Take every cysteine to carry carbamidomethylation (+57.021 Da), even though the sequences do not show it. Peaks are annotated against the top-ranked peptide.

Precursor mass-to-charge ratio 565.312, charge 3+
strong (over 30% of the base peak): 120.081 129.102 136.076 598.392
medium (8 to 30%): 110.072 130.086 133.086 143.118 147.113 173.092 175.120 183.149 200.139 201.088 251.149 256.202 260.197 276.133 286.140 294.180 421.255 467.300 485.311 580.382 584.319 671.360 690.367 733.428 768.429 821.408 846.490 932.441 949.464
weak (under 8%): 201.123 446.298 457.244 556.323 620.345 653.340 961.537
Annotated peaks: y1 147.113, y2 260.197, y4 446.298, y6 690.367, y7 821.408, y8 949.464, b2 200.139, b5 485.311, b6 598.392, y1-18 129.102, y1-17 130.086, y8-17 932.441, b5-18 467.300, b6-18 580.382, int. AT 173.092, int. FQ 276.133, imm. F 120.081
Peptide candidates: {"KAIATIFQMDESVLK": "99%"}
Modifications: none; Calculated monoisotopic mass: 1692.9120 Da; Explained intensity: 56%; Bonds covered: 9 of 14; Neutral mass: 1692.914 Da; Order taken from the database: K1-A2, I3-T5, D10-E11, S12-V13

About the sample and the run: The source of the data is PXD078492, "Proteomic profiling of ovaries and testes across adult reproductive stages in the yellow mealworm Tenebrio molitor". This sample is of Tenebrio molitor origin. Recorded for this sample: material: ovary; time: 1 days post-eclosion. The proteins underwent trypsin digestion. The mass spectrometer used was Q Exactive HF, with HCD as the fragmentation method.